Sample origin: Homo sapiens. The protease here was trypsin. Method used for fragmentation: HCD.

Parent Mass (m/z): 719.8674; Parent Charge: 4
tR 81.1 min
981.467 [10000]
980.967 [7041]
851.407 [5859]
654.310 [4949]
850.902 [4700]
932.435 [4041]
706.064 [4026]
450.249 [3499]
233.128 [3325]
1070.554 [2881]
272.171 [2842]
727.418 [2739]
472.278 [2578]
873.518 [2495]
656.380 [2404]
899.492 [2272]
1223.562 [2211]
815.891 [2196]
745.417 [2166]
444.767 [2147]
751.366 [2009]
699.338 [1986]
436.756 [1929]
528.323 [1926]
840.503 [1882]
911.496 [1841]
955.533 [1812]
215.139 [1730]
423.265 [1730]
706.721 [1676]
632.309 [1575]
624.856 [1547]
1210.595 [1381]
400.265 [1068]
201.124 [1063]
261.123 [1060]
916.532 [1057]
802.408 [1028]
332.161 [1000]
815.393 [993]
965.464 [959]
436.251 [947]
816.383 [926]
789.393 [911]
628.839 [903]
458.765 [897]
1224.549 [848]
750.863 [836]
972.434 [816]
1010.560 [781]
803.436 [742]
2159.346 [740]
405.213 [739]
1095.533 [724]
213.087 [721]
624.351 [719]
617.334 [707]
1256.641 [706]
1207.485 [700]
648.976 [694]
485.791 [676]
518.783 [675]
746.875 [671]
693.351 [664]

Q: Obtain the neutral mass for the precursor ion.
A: First m/z − 1.00728, then × 4: 2875.440 Da.

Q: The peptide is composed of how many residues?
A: Length: 24 residues.

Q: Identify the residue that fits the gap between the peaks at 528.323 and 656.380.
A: A residue mass of 128.059, that of glutamine (Q), matches the observed gap of 128.057.

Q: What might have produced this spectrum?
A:
1. (+43.01)-KKKPDYLPYAEDESVDDLAQQKPR (99%)

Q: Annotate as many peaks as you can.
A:
* 213.087 = PD internal
* 233.128 = PY-28 internal
* 261.123 = PY internal
* 272.171 = y2
* 332.161 = PYA internal
* 400.265 = y3
* 450.249 = b7-17^2
* 458.765 = b7^2
* 528.323 = y4
* 628.839 = y11^2
* 654.310 = y17^3
* 656.380 = y5
* 693.351 = y12^2
* 727.418 = y6
* 750.863 = y13^2
* 803.436 = b6
* 815.393 = y14^2
* 840.503 = y7
* 850.902 = y15^2
* 851.407 = y15^2 isotope
* 899.492 = b7-17
* 916.532 = b7
* 932.435 = y16^2
* 955.533 = y8
* 980.967 = y17^2
* 981.467 = y17^2 isotope
* 1070.554 = y9
* 1256.641 = y11

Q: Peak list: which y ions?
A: y2, y3, y4, y5, y6, y7, y8, y9, y11, y12, y13, y14, y15, y16 and y17.

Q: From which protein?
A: U4/U6.U5 tri-snRNP-associated protein 1 (SART1, O43290), residues 308 to 331.

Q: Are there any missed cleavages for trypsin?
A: Missed after K1 and K2; count 2.

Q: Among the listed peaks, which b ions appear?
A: b6 and b7.